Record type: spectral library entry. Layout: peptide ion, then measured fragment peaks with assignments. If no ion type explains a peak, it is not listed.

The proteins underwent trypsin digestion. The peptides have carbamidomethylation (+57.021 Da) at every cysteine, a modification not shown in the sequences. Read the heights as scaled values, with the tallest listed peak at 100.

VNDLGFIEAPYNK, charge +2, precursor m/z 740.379
<peaks>
  120.081|19 [F immonium]
  129.102|19 [y1-H2O]
  136.076|16 [Y immonium]
  147.113|15 [y1]
  169.097|11 [int. AP]
  197.092|8 [b2-NH3]
  201.123|11 [int. DL-CO]
  214.118|24 [b2]
  229.118|6 [int. DL]
  230.077|19 [int. ND]
  261.123|7 [int. PY]
  261.155|24 [y2]
  312.118|10 [b3-NH3]
  318.181|7 [int. LGF]
  329.145|77 [b3]
  343.161|8 [int. NDL]
  375.166|15 [int. PYN]
  400.182|7 [int. NDLG]
  503.261|7 [y4-H2O]
  504.243|12 [y4-NH3]
  521.271|100 [y4]
  592.308|33 [y5]
  703.339|8 [y6-H2O]
  721.350|24 [y6]
  834.434|25 [y7]
  981.503|14 [y8]
  1038.523|44 [y9]
  1151.612|10 [y10]
  1266.638|13 [y11]
</peaks>
Posterior probability: 99%

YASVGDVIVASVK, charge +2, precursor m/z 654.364
<peaks>
  129.102|18 [y1-H2O]
  130.086|15 [y1-NH3]
  136.076|100 [Y immonium]
  147.113|25 [y1]
  159.076|4 [int. AS]
  159.112|35 [int. SV-CO]
  187.108|13 [int. SV]
  207.112|99 [a2]
  213.159|5 [int. VI]
  235.107|63 [b2]
  240.134|6 [int. ASV-H2O]
  258.145|4 [int. ASV]
  272.123|14 [int. VGD]
  304.128|46 [b3-H2O]
  322.139|26 [b3]
  333.212|11 [y3]
  385.209|4 [int. GDVI]
  403.197|4 [b4-H2O]
  404.250|30 [y4]
  503.318|23 [y5]
  616.401|15 [y6]
  715.470|17 [y7]
  887.517|83 [y9]
  986.585|16 [y10]
  1073.618|43 [y11]
</peaks>
Posterior probability: 99%

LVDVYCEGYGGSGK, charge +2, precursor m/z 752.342
<peaks>
  129.102|20 [y1-H2O]
  133.043|8 [C(cam) immonium]
  136.075|35 [Y immonium]
  147.113|12 [y1]
  185.164|100 [a2]
  187.107|12 [y2-NH3]
  204.134|8 [y2]
  213.159|54 [b2]
  328.186|93 [b3]
  348.186|9 [y4]
  399.260|13 [a4]
  405.208|36 [y5]
  427.254|9 [b4]
  568.272|13 [y6]
  625.293|23 [y7]
  754.337|28 [y8]
  914.363|36 [y9]
  1077.432|67 [y10]
  1176.496|24 [y11]
  1291.522|46 [y12]
</peaks>
Posterior probability: 99%

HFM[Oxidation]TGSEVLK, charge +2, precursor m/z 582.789
<peaks>
  110.071|100 [H immonium]
  129.102|43 [y1-H2O]
  130.086|35 [y1-NH3]
  147.113|56 [y1]
  242.186|6 [y2-H2O]
  257.139|64 [a2]
  260.197|44 [y2]
  285.134|72 [b2]
  359.265|12 [y3]
  414.158|7 [b3-H2O]
  550.790|37 [p-CH4SO++]
  590.237|8 [b5]
  632.359|12 [y6]
  659.258|7 [b6-H2O]
  677.267|7 [b6]
  733.407|20 [y7]
  742.315|24 [b7-CH4SO]
  778.315|6 [a7]
  788.300|17 [b7-H2O]
  806.312|62 [b7]
  816.445|43 [y8-CH4SO]
  841.383|24 [b8-CH4SO]
  877.385|11 [a8]
  880.442|21 [y8]
  905.381|40 [b8]
  954.462|6 [b9-CH4SO]
  963.512|32 [y9-CH4SO]
  1018.471|6 [b9]
  1027.514|15 [y9]
</peaks>
Posterior probability: 99%

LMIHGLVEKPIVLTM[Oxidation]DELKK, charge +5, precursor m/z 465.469
<peaks>
  110.071|24 [H immonium]
  129.102|100 [y1-H2O]
  130.086|15 [y1-NH3]
  147.112|23 [y1]
  183.149|31 [int. PI-CO]
  211.144|38 [int. PI]
  217.136|67 [a2]
  251.150|18 [int. IH]
  275.207|13 [y2]
  308.171|13 [y5-NH3++]
  310.211|17 [int. PIV]
  382.190|19 [int. MIH]
  388.291|15 [y3]
  407.238|10 [int. HGLV]
  434.914|15 [y11+++]
  440.724|12 [y7++]
  497.264|9 [y8++]
  546.800|9 [y9++]
  552.294|18 [b5]
  632.358|23 [y5]
  651.865|20 [y11++]
  656.036|12 [y17+++]
  715.396|13 [y6-CH4SO]
  779.395|14 [y6]
  816.443|16 [y7-CH4SO]
  880.442|20 [y7]
  993.525|12 [y8]
</peaks>
Posterior probability: 98%